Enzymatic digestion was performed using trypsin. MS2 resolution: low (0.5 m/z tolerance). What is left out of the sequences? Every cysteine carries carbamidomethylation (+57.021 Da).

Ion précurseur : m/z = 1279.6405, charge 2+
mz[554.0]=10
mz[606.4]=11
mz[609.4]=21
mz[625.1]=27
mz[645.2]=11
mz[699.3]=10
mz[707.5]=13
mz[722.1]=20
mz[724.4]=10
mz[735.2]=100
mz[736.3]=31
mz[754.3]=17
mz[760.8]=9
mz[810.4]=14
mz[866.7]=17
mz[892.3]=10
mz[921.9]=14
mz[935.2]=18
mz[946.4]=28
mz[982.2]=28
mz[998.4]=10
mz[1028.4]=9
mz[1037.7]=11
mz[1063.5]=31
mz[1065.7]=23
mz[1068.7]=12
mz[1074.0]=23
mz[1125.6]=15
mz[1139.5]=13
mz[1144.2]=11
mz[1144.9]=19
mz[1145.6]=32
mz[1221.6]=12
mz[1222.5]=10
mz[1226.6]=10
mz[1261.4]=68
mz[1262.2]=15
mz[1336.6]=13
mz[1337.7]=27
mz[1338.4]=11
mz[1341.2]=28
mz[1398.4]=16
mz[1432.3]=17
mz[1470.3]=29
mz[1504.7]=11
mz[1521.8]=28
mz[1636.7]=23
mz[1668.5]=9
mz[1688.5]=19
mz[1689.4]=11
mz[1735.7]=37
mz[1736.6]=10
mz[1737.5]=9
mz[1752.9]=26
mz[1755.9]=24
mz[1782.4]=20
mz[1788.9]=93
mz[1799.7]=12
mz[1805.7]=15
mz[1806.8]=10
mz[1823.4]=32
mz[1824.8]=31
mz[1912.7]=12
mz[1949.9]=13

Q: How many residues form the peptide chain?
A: A total of 24 residues.

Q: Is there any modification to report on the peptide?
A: Yes, the peptide has methylation on E4.

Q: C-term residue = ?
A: Arginine (R)

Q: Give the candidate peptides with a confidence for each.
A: {"GLVE(me)PVDVVDNADGTQTVNYVPSR": "85%"}

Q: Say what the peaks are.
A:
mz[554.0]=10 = ?
mz[606.4]=11 = ?
mz[609.4]=21 = b6+
mz[625.1]=27 = ?
mz[645.2]=11 = ?
mz[699.3]=10 = ?
mz[707.5]=13 = ?
mz[722.1]=20 = ?
mz[724.4]=10 = b7+
mz[735.2]=100 = y6+
mz[736.3]=31 = y6+ M+1
mz[754.3]=17 = ?
mz[760.8]=9 = ?
mz[810.4]=14 = ?
mz[866.7]=17 = ?
mz[892.3]=10 = ?
mz[921.9]=14 = ?
mz[935.2]=18 = y8+
mz[946.4]=28 = ?
mz[982.2]=28 = ?
mz[998.4]=10 = ?
mz[1028.4]=9 = ?
mz[1037.7]=11 = b10+
mz[1063.5]=31 = y9+
mz[1065.7]=23 = ?
mz[1068.7]=12 = ?
mz[1074.0]=23 = ?
mz[1125.6]=15 = ?
mz[1139.5]=13 = ?
mz[1144.2]=11 = ?
mz[1144.9]=19 = y21++
mz[1145.6]=32 = ?
mz[1221.6]=12 = y11+
mz[1222.5]=10 = ?
mz[1226.6]=10 = ?
mz[1261.4]=68 = ?
mz[1262.2]=15 = ?
mz[1336.6]=13 = y12+
mz[1337.7]=27 = b13+
mz[1338.4]=11 = ?
mz[1341.2]=28 = ?
mz[1398.4]=16 = ?
mz[1432.3]=17 = ?
mz[1470.3]=29 = ?
mz[1504.7]=11 = y14-NH3+
mz[1521.8]=28 = y14+
mz[1636.7]=23 = y15+
mz[1668.5]=9 = ?
mz[1688.5]=19 = ?
mz[1689.4]=11 = ?
mz[1735.7]=37 = y16+
mz[1736.6]=10 = y16+ M+1
mz[1737.5]=9 = ?
mz[1752.9]=26 = ?
mz[1755.9]=24 = ?
mz[1782.4]=20 = ?
mz[1788.9]=93 = ?
mz[1799.7]=12 = ?
mz[1805.7]=15 = b18-H2O+
mz[1806.8]=10 = b18-H2O+ M+1
mz[1823.4]=32 = ?
mz[1824.8]=31 = ?
mz[1912.7]=12 = ?
mz[1949.9]=13 = y18+

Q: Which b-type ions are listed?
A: b6, b7, b10 and b13.